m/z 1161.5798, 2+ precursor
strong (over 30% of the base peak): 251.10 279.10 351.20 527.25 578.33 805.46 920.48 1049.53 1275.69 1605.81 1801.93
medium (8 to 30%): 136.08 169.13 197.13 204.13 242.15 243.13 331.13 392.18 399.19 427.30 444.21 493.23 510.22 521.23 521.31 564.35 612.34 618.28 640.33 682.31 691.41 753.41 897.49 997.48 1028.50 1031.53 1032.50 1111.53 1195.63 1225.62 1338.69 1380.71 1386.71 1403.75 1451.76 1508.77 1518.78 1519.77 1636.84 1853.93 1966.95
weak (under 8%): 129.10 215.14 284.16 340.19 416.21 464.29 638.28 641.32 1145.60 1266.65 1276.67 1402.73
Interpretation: N(deam)YIEPVSDQIIEDNLGGIFGK
How sure: 98%
Theoretical neutral mass: 2321.1427 Da
Precursor error: +1.0 ppm
Cleavages seen: 17 of 20
Observed mass: 2321.145 Da
Assignments: y1-18 = 129.10; imm Y = 136.08; int(PV-28) = 169.13; int(PV) = 197.13; y2 = 204.13; int(IE-28) = 215.14; int(QI) = 242.15; int(IE) = 243.13; a2 = 251.10; b2 = 279.10; int(PVS) = 284.16; int(SDQ) = 331.13; int(IEP) = 340.19; y3 = 351.20; b3 = 392.18; int(PVSD) = 399.19; int(SDQI) = 444.21; y4 = 464.29; b4 = 521.23; y5 = 521.31; int(PVSDQ) = 527.25; y6 = 578.33; b5 = 618.28; int(PVSDQI) = 640.33; y7 = 691.41; y8 = 805.46; y9 = 920.48; y10-17 = 1032.50; y10 = 1049.53; y12 = 1275.69; y13 = 1403.75; y14 = 1518.78; y15 = 1605.81; y17 = 1801.93

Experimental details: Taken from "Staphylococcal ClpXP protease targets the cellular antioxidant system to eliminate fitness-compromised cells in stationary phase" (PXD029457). Sample source (organism): Staphylococcus aureus. Peptides were generated by digestion with trypsin. The instrument used was Orbitrap Fusion Lumos.